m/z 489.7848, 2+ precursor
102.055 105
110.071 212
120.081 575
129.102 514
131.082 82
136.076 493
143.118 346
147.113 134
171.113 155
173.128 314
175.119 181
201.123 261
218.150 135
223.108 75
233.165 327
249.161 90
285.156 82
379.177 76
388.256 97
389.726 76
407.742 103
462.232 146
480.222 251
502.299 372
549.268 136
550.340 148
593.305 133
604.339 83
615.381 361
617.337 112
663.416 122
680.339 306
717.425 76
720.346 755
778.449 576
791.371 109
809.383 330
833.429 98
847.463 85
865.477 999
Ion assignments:
  129.102 y1-18
  136.076 imm Y
  143.118 internal AV-28
  147.113 y1
  171.113 internal AV
  173.128 a2
  201.123 b2
  218.150 y2
  285.156 internal NAV
  388.256 y4
  389.726 y7^2
  462.232 internal YINA
  502.299 y5
  615.381 y6
  778.449 y7
  847.463 y8-18
  865.477 y8
Candidates, best first:
1) ISYINAVAK (99%)
Calculated monoisotopic mass: 977.5546 Da; Precursor error: +0.5 ppm; Bonds covered: 7 of 8; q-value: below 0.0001; From protein: UDP-glucose 6-dehydrogenase (Amuc_1435, B2UKY4); Position in protein: 218-226; Species: Akkermansia muciniphila; Observed mass: 977.555 Da

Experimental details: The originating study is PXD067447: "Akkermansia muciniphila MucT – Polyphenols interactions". The sample comes from Akkermansia muciniphila ATCC BAA-835. Experimental condition: strain: MucT (ATCC BAA-835); material: cells; medium: basal medium; treatment: vehicle control; time: 12 h. Protein cleavage by trypsin. Instrument and fragmentation method: Orbitrap Exploris 480, HCD.